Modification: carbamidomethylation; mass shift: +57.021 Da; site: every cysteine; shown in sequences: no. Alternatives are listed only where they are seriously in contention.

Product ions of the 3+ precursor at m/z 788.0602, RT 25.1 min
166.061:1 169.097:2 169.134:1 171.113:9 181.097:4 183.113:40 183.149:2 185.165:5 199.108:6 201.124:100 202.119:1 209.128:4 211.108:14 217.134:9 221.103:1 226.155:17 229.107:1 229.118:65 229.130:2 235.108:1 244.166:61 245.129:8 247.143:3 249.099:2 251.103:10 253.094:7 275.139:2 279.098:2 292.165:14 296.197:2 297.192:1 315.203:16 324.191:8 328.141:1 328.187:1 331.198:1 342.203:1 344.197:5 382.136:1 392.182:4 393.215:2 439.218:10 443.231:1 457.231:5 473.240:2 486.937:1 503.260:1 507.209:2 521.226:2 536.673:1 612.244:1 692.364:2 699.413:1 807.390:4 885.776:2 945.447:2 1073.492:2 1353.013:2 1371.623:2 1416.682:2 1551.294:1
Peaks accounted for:
201.124 a2
229.118 b2
244.166 y2
226.155 y2-H2O
315.203 y3
292.165 int(YK)
211.108 b2-H2O
251.103 int(DY-CO)
439.218 b4-H2O
217.134 int(PF-CO)
171.113 int(PT-CO)
245.129 int(PF)
324.191 b3-H2O
253.094 int(HD)
199.108 int(PT)
457.231 b4
344.197 int(PFV)
807.390 y7
392.182 int(IDY)
181.097 int(PT-H2O)
247.143 int(FV)
279.098 int(DY)
1416.682 y12
169.097 int(AP)
692.364 y6
473.240 int(PFVE)
1073.492 y9
342.203 b3
382.136 int(EHD)
297.192 y3-H2O
443.231 int(PTPF)
328.187 int(VID)
Peptide candidates: {"EVIDYKPTPFVEHDFTEAPK": 0.90}
Modified residues: none
Molecular formula: C110H160N24O34
Theoretical neutral mass: 2361.1529 Da
Precursor error: +2.5 ppm
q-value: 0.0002
Order taken from the database: E1-V2, Y5-T8, P9-V11, E12-H13, F15-E17, P19-K20

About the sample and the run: The sample: organism: Vibrio anguillarum. The protease here was trypsin. Acquisition: HCD on Q Exactive.